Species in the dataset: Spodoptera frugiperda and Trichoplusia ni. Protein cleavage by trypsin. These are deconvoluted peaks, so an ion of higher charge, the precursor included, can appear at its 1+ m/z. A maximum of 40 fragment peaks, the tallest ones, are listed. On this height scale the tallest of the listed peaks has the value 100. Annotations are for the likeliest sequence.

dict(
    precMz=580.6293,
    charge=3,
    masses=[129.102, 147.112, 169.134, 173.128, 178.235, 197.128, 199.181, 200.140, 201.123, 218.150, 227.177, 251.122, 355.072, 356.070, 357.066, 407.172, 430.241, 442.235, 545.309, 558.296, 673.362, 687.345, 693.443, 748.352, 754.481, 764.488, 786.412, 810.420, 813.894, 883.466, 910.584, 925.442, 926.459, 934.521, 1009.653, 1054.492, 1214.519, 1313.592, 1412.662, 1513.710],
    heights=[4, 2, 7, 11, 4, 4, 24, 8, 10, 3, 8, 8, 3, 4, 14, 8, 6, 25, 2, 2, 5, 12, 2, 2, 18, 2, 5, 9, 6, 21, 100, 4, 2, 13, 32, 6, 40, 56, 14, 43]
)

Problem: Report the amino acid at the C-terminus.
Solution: It is arginine (R).

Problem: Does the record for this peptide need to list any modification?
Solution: Yes, report carbamidomethylation on C6.

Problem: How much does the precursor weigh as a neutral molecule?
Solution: 1738.866 Da [(m/z − 1.00728) × 3].

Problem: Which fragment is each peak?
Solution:
y4: 545.309
y5 +Q: 673.362
y6 +H: 810.420
y7 +D: 925.442
y8 +E: 1054.492
y9 +C[Carbamidomethyl]: 1214.519
y10 +V: 1313.592
y11 +V: 1412.662
y12 +T: 1513.710
y13++ +I: 813.894
b2 +II: 227.177
y12-H2O++: 748.352
a2: 199.181

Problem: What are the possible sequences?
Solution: IITVVC[Carbamidomethyl]EDHQQLER - very strong, 99%

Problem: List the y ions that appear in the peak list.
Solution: y4, y5, y6, y7, y8, y9, y10, y11, y12 and y13.

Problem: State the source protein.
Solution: Dephospho-CoA kinase domain-containing protein (SFRICE_002406, A0A2H1VAE7, Spodoptera frugiperda), residues 130 to 143; number of other genes with the same peptide: 2.

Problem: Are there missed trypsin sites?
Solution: None were missed.

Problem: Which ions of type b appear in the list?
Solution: b2.